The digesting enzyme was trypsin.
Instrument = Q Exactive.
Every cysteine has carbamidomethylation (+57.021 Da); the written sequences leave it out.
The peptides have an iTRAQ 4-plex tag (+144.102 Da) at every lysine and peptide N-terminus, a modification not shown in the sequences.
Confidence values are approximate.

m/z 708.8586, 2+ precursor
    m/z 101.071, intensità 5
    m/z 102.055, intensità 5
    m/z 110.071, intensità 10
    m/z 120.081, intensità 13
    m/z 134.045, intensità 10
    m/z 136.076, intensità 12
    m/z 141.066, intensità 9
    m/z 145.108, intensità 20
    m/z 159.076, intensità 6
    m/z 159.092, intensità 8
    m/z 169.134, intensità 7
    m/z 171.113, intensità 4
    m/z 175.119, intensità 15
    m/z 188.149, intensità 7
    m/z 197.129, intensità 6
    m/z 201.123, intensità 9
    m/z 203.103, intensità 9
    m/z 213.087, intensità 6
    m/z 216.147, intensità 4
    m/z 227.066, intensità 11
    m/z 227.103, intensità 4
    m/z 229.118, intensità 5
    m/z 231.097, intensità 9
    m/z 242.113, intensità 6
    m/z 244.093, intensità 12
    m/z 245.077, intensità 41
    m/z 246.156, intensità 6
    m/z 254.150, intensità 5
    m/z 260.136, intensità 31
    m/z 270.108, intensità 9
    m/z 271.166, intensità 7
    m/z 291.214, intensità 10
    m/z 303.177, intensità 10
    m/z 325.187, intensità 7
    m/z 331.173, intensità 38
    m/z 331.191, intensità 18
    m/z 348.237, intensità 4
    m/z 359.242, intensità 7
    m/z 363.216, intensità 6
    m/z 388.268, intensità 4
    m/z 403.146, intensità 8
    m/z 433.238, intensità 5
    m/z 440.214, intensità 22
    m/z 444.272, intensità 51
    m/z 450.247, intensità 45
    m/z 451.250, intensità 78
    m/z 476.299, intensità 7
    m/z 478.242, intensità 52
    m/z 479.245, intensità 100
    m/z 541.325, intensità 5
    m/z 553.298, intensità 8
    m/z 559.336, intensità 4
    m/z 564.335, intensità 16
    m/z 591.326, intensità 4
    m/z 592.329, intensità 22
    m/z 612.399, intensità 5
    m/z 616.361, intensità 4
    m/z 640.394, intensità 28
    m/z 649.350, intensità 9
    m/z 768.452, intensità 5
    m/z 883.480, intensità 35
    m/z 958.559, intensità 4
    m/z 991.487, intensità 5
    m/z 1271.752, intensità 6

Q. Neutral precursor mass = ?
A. The calculation (m/z − 1.00728) × 2 returns 1415.703 Da.

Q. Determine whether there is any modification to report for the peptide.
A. None.

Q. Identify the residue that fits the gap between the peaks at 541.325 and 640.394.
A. A gap of 99.069 fits valine (V), residue mass 99.068.

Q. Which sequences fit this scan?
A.
1. WLPVQDLGTED (99%)

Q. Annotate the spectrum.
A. 101.071 = immonium Q, 102.055 = immonium E, 134.045 = y1, 145.108 = intact tag, 159.092 = immonium W, 245.077 = y2-H2O, 325.187 = internal PVQ, 331.191 = b1, 403.146 = y4-H2O, 440.214 = internal PVQD, 444.272 = b2, 541.325 = b3, 553.298 = internal PVQDL, 612.399 = a4, 640.394 = b4, 768.452 = b5, 883.480 = b6

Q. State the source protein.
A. Signal peptidase complex subunit 1 (Spcs1, Q9D958), residues 136 to 146.